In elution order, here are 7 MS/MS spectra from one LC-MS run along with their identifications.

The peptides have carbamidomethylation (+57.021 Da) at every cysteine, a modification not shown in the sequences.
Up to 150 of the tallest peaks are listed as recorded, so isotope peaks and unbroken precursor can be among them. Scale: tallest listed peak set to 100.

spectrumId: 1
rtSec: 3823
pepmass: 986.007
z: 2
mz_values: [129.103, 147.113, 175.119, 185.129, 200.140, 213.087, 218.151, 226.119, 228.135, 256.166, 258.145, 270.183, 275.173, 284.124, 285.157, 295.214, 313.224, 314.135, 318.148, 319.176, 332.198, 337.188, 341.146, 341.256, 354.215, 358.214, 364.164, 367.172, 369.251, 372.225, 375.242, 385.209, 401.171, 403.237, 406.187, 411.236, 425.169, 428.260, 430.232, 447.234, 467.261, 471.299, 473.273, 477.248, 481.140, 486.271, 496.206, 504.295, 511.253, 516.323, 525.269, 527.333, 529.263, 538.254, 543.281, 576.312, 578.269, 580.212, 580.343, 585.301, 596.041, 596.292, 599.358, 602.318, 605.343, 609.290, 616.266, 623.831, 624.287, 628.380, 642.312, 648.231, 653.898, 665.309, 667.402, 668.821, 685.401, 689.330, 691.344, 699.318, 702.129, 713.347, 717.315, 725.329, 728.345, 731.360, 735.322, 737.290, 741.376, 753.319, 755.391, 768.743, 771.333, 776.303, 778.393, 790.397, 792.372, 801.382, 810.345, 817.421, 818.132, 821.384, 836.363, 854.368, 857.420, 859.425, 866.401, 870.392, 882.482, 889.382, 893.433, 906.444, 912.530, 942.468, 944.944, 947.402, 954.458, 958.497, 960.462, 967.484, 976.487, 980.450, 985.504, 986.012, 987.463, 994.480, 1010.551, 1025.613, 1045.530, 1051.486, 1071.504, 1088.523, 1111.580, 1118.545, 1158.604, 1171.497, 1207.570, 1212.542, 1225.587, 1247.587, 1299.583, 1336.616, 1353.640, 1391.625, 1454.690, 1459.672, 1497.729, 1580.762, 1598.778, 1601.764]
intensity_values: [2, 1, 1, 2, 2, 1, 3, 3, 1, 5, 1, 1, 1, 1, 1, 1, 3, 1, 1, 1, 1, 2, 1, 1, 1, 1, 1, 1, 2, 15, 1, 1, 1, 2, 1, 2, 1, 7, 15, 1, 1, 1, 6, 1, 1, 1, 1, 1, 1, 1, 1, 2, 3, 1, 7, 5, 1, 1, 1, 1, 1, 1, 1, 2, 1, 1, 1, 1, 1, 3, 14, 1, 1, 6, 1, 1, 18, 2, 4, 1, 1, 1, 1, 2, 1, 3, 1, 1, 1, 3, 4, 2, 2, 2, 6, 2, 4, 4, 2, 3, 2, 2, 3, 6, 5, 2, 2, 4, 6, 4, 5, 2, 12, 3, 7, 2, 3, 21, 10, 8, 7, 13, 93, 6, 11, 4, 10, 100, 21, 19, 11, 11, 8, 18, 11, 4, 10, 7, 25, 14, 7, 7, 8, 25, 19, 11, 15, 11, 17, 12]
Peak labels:
y1 +K: 147.113
y2 +Q: 275.173
y3 +P: 372.225
y4 +T: 473.273
y5 +E: 602.318
y6 +E: 731.360
y7 +Q: 859.425
y8 +T: 960.462
y9 +Q: 1088.523
y10 +H: 1225.587
y11 +Q: 1353.640
y12 +T: 1454.690
y13 +F: 1601.764
y13^2: 801.382
y15^2 +AL: 893.433
b2 +LA: 185.129
b3 +A: 256.166
b4 +L: 369.251
b5 +F: 516.323
b8 +TQH: 882.482
b9 +Q: 1010.551
b10 +T: 1111.580
b13 +QEE: 1497.729
b14 +T: 1598.778
y1-H2O: 129.103
y2-NH3: 258.145
y3-H2O: 354.215
y6-H2O: 713.347
y8-H2O: 942.468
y9-NH3: 1071.504
y10-H2O: 1207.570
y11-NH3: 1336.616
y11-NH3^2: 668.821
y13-H2O^2: 792.372
b6-H2O: 599.358
b14-H2O: 1580.762
a4: 341.256
p-H2O^2: 976.487
p^2: 985.504
ALF internal: 332.198
TQH internal: 367.172
AALF internal: 403.237
p^2+i: 986.012
Peptide: LAALFTQHQTQEETPQK selected as M+1
Conf.: 99%
Could also be: none
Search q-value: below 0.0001; Protein's organism: Toxoplasma gondii

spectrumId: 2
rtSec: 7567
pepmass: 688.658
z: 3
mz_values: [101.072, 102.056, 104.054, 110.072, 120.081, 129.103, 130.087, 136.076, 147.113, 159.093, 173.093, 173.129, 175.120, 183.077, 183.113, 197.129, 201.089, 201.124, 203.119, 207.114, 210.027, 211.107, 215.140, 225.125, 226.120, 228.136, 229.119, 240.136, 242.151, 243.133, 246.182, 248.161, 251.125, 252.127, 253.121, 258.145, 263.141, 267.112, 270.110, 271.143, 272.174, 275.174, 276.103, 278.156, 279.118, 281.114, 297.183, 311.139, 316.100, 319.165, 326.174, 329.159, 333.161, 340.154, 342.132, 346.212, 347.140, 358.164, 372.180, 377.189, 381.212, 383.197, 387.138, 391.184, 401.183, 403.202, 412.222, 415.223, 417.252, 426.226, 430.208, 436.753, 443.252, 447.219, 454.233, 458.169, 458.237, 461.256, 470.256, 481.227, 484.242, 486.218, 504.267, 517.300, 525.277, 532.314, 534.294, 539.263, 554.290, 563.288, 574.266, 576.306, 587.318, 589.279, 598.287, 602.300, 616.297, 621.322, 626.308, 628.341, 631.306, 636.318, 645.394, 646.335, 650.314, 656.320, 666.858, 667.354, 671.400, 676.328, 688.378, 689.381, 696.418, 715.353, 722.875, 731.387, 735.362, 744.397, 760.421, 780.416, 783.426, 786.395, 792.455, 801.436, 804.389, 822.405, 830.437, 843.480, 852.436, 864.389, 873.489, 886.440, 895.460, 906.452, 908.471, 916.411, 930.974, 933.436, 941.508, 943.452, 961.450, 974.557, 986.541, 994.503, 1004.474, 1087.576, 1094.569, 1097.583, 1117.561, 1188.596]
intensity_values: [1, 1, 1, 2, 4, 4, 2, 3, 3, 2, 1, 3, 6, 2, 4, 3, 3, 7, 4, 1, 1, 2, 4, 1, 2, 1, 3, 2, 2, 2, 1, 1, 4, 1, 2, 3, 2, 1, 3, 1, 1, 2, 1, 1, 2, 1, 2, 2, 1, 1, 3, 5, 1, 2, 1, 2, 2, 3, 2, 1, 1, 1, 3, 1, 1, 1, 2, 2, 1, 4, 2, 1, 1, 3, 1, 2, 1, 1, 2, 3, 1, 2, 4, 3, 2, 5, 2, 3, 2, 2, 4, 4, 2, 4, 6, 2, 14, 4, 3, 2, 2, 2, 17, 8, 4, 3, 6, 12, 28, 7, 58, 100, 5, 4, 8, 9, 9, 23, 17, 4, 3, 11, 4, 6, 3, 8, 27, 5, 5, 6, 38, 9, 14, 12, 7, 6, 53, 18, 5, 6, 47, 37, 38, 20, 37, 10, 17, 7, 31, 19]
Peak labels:
y1 +K: 147.113
y2 +M: 278.156
y4 +NF: 539.263
y5 +H: 676.328
y6 +Q: 804.389
y7 +E: 933.436
y8 +A: 1004.474
y9 +L: 1117.561
y10 +A: 1188.596
b2 +EV: 229.119
b3 +E: 358.164
y1-H2O: 129.103
y1-NH3: 130.087
y7-NH3: 916.411
y11-NH3^2: 650.314
b2-H2O: 211.107
b3-H2O: 340.154
a1: 102.056
a2: 201.124
imm(Q): 101.072
imm(M): 104.054
imm(H): 110.072
imm(F): 120.081
Peptide: EVELEM(+15.99)QALAEQHNFMK selected as M+1
Conf.: 98%
Could also be: none
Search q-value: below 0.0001

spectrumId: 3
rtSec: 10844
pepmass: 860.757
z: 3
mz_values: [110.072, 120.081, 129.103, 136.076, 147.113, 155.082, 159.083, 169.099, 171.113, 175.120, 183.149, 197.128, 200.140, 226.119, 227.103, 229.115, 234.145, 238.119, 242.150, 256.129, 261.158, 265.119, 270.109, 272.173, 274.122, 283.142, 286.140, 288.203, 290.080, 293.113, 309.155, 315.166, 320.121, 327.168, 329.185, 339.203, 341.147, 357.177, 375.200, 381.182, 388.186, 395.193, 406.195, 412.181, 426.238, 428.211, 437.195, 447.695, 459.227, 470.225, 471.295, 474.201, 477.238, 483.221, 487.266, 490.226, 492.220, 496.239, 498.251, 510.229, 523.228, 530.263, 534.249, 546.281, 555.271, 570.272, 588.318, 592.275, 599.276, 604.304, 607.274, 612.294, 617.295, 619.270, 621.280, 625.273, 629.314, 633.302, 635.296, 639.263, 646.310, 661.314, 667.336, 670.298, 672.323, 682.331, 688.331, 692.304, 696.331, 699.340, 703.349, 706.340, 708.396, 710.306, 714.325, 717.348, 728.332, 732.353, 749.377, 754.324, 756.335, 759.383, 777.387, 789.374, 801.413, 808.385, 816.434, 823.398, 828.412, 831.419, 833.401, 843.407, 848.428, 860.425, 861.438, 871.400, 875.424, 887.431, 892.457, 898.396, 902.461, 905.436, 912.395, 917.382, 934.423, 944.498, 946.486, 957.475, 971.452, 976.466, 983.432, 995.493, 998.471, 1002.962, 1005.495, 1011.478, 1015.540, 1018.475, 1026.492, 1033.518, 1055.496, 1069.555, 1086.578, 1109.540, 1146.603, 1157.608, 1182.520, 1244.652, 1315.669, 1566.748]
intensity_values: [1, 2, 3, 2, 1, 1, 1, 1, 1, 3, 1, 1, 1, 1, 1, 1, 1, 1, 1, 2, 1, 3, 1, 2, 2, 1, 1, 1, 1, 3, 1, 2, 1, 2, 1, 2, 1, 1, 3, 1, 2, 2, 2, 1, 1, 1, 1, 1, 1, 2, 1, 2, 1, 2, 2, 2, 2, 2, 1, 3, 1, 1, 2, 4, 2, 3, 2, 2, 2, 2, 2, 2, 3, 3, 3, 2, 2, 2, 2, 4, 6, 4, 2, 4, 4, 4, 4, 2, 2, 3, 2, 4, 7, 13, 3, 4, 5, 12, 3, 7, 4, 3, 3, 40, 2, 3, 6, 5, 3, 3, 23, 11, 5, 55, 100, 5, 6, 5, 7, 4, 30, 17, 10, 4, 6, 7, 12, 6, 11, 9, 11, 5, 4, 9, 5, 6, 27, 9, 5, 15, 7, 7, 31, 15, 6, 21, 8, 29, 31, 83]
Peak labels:
y1 +R: 175.120
y3 +AE: 375.200
y4 +D: 490.226
y5 +E: 619.270
y6 +L: 732.353
y7 +T: 833.401
y8 +L: 946.486
y9 +Y: 1109.540
y9^2: 555.271
y10^2 +C: 635.296
y13 +PLS: 1566.748
y17^2: 976.466
b8: 699.340
y9-H2O^2: 546.281
y11-NH3^2: 670.298
b11-H2O: 995.493
b11-H2O^2: 498.251
b16-H2O^2: 808.385
PGT-H2O internal: 238.119
AVA internal: 242.150
PGT internal: 256.129
VAD internal: 286.140
DAK internal: 315.166
PGTA internal: 327.168
GTAV internal: 329.185
AVAD internal: 357.177
PGTAV internal: 426.238
imm(Y): 136.076
Peptide: DSPGTAVADAKPLSCYLTLEDAER selected as M+1
Conf.: 99%
Could also be: none
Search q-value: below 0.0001

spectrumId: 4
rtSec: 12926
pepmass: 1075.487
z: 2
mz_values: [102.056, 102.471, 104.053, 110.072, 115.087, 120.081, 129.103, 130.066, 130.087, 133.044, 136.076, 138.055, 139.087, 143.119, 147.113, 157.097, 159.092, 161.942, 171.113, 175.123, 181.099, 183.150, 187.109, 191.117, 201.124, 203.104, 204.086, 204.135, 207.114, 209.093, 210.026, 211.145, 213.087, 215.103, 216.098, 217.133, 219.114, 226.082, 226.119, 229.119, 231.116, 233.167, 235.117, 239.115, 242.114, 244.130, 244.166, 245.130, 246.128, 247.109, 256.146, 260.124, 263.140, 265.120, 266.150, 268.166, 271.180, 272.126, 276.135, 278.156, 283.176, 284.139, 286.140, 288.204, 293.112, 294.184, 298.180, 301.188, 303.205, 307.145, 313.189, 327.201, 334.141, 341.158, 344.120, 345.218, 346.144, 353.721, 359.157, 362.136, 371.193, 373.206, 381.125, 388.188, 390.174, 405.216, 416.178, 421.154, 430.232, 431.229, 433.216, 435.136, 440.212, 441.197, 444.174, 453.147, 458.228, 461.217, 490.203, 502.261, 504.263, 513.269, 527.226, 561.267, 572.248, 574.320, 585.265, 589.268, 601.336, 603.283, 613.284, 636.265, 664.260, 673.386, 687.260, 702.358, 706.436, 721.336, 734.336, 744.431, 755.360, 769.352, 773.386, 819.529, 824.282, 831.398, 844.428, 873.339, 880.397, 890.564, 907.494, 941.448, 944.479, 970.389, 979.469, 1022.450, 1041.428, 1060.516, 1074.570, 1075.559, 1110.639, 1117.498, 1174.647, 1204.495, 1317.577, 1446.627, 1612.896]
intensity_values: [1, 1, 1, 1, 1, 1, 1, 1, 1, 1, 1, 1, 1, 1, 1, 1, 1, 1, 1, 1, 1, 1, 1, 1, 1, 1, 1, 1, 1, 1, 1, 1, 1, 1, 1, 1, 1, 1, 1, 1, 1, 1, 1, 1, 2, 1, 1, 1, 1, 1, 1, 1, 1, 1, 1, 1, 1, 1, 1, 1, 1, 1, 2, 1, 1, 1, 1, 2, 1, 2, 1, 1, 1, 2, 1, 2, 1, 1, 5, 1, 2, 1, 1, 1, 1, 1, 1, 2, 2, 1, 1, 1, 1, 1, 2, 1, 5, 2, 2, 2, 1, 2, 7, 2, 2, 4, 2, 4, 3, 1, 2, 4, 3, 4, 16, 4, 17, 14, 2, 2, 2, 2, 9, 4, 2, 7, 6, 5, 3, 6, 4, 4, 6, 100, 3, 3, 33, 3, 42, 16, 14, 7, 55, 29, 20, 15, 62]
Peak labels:
y1 +K: 147.113
y2 +C: 307.145
y4 +GY: 527.226
y5 +C: 687.260
y6 +W: 873.339
y7 +P: 970.389
y8 +A: 1041.428
y9 +Y: 1204.495
y10 +I: 1317.577
y11 +E: 1446.627
b2 +DK: 244.130
b3 +D: 359.157
b4 +V: 458.228
b5 +M: 589.268
b6 +L: 702.358
b7 +E: 831.398
b8 +I: 944.479
y1-H2O: 129.103
y1-NH3: 130.087
b2-H2O: 226.119
b4-H2O: 440.212
b4-NH3: 441.197
b5-NH3: 572.248
a4: 430.232
DV-CO internal: 187.109
DV internal: 215.103
VM internal: 231.116
PW-CO internal: 256.146
PW internal: 284.139
DVM internal: 346.144
CGY internal: 381.125
PWC internal: 444.174
PWCGY internal: 664.260
imm(E): 102.056
imm(M): 104.053
imm(C(cam)): 133.044
imm(Y): 136.076
imm(W): 159.092
Peptide: DKDVMLEIYAPWCGYCK selected as M+2
Conf.: 99%
Could also be: none
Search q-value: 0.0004; Protein's organism: Toxoplasma gondii

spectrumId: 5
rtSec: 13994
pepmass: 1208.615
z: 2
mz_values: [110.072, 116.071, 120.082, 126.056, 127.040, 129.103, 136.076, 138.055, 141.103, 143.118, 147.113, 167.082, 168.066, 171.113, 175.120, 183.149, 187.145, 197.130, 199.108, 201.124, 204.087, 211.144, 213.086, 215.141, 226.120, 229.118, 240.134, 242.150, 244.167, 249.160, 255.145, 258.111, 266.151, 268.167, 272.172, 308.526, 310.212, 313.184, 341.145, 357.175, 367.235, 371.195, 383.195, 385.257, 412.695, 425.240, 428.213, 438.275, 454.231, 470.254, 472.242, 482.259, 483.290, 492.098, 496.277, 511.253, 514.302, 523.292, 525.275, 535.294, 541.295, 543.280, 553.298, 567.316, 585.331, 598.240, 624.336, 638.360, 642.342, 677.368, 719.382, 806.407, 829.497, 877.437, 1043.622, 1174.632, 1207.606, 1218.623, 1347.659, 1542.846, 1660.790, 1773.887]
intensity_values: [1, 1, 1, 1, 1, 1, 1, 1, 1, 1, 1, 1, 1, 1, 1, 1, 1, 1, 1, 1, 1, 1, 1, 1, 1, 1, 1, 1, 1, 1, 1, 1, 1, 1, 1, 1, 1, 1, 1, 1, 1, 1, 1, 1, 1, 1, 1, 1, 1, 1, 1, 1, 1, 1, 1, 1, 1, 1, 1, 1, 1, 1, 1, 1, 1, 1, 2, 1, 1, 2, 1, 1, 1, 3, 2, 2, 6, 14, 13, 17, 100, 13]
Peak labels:
y1 +R: 175.120
y2 +P: 272.172
y3 +L: 385.257
y4 +E: 514.302
y5 +Y: 677.368
y6 +E: 806.407
y7 +A: 877.437
y10 +PMI: 1218.623
y11 +E: 1347.659
y14 +PTD: 1660.790
y15 +L: 1773.887
b2 +AV: 171.113
b3 +A: 242.150
b4 +A: 313.184
b5 +D: 428.213
b6 +L: 541.295
b7 +T: 642.342
y2-NH3: 255.145
b6-H2O: 523.292
b7-H2O: 624.336
a2: 143.118
LP-CO internal: 183.149
LT-CO internal: 187.145
LT-H2O internal: 197.130
PT internal: 199.108
DL-CO internal: 201.124
LP internal: 211.144
LT internal: 215.141
DL internal: 229.118
AAD internal: 258.111
VAAD internal: 357.175
AADL internal: 371.195
imm(Y): 136.076
Peptide: AVAADLTLPTDEPMIAEYELPR selected as M+1
Conf.: 90%
Could also be: none
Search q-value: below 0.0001; Protein's organism: Toxoplasma gondii

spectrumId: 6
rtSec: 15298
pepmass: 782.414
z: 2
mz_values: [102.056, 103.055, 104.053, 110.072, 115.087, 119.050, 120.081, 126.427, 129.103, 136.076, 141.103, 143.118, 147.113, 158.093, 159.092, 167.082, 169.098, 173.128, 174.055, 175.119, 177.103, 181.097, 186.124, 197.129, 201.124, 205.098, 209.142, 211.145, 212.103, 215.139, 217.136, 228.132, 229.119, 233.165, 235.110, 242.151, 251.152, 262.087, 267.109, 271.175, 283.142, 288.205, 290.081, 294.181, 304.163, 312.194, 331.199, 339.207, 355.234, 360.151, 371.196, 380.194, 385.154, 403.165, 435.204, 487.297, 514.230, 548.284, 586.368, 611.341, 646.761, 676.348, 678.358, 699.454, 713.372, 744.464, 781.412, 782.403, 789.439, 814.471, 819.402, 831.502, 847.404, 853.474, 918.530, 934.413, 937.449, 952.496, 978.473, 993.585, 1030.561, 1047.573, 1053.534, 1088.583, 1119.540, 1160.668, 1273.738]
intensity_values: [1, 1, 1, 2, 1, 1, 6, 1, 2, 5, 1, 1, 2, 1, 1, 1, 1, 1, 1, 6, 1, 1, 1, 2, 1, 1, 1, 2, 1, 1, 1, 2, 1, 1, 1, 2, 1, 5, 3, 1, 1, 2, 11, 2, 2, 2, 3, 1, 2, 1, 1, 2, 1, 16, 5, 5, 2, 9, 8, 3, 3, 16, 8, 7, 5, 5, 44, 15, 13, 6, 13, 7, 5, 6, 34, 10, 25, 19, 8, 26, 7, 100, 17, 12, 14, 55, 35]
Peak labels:
y1 +R: 175.119
y2 +L: 288.205
y6: 744.464
y7 +S: 831.502
y8 +S: 918.530
y9 +E: 1047.573
y10 +I: 1160.668
y11 +L: 1273.738
b2 +CE: 290.081
b3 +L: 403.165
y1-NH3: 158.093
y2-NH3: 271.175
y7-NH3: 814.471
y9-NH3: 1030.561
b3-H2O: 385.154
a2: 262.087
SI-CO internal: 173.128
IT-H2O internal: 197.129
SI internal: 201.124
IT internal: 215.139
imm(E): 102.056
Peptide: CELIESSITELLR selected as M+1
Conf.: 99%
Could also be: none
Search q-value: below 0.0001; Protein's organism: Toxoplasma gondii

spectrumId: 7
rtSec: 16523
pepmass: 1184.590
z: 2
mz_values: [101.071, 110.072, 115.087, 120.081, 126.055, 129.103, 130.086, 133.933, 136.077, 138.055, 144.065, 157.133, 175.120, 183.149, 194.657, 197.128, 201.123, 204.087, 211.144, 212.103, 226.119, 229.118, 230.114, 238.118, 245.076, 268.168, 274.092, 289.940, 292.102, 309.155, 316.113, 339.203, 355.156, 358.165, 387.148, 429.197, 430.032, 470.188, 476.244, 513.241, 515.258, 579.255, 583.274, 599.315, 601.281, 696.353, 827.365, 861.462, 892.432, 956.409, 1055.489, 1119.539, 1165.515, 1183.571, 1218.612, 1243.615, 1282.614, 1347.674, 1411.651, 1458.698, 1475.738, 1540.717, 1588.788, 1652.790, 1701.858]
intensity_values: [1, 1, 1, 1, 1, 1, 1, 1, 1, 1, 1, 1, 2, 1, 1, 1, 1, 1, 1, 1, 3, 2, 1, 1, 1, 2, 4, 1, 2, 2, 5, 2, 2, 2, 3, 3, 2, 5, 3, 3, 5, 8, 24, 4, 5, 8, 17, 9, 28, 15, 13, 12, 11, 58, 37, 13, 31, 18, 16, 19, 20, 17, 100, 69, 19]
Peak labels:
y1 +R: 175.120
y5: 579.255
y7 +TF: 827.365
y8 +E: 956.409
y9 +V: 1055.489
y11 +VQ: 1282.614
y12 +E: 1411.651
y14 +LQ: 1652.790
b2 +ID: 229.118
b3 +E: 358.165
b4 +A: 429.197
b6 +AT: 601.281
y5-CH4SO: 515.258
y10-CH4SO: 1119.539
y10-H2O: 1165.515
y11-CH4SO: 1218.612
y14-CH4SO: 1588.788
b6-H2O: 583.274
b7-H2O: 696.353
a2: 201.123
DEA internal: 316.113
DEAA internal: 387.148
imm(Q): 101.071
imm(F): 120.081
Peptide: IDEAATILQEVQVETFGAM(+15.99)ER selected as M+2
Conf.: 99%
Could also be: none
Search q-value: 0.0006; Protein's organism: Toxoplasma gondii

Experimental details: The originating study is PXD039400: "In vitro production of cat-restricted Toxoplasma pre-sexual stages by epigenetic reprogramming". The study covers Homo sapiens and Toxoplasma gondii RH. Experimental condition: strain: RH AP2XII-1 mAID / AP2XI-2 mAID; material: infected human foreskin fibroblast cells; genotype: AP2XII-1 and AP2XI-2 conditional double knockdown (auxin-inducible degron); treatment: indole-3-acetic acid (AP2 depletion); time: 48 h; medium: DMEM with 10% fetal bovine serum. Enzyme: trypsin. The peptides were measured on Q Exactive HF.